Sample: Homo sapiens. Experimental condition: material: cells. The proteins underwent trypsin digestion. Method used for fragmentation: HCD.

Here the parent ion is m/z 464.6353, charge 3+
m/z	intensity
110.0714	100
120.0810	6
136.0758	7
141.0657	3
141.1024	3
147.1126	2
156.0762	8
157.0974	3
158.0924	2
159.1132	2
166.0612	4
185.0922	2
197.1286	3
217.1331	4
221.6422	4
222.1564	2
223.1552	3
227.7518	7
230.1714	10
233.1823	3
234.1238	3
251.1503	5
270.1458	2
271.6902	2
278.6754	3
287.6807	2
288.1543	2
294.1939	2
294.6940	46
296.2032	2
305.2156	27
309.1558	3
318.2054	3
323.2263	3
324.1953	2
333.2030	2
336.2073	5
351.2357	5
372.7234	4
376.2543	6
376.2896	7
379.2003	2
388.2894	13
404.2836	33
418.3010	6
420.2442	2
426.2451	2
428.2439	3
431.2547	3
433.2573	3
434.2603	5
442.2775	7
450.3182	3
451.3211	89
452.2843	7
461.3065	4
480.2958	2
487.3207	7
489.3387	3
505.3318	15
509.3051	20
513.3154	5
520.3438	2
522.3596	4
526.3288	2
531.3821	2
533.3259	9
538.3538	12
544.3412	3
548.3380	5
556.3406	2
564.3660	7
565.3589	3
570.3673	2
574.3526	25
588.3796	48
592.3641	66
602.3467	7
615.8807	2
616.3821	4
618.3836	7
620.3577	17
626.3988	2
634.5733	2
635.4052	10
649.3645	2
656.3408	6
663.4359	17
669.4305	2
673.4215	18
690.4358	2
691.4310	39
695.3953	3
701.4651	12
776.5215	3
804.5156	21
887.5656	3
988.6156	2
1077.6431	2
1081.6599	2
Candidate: [TMTpro]-VTSVLHK[TMTpro]
Match confidence: 0.99
Mass error: +3.4 ppm; Matched intensity: 66%; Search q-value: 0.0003; Taxon: Homo sapiens; Neutral mass: 1390.884 Da
Fragment matches: {"y1": 451.3211, "y2": 588.3796, "y2^2+": 294.6940, "y3": 701.4651, "y3^2+": 351.2357, "y5": 887.5656, "y6": 988.6156, "b1": 404.2836, "b2": 505.3318, "b3": 592.3641, "b4": 691.4310, "b5": 804.5156, "y2-H2O": 570.3673, "b2-H2O": 487.3207, "b3-H2O": 574.3526, "b4-H2O": 673.4215, "a1": 376.2896, "a3": 564.3660, "a4": 663.4359, "a5": 776.5215, "int LH-CO": 223.1552, "int LH": 251.1503, "int TSV-H2O": 270.1458, "int TSV": 288.1543, "H immonium": 110.0714, "whole tag": 305.2156}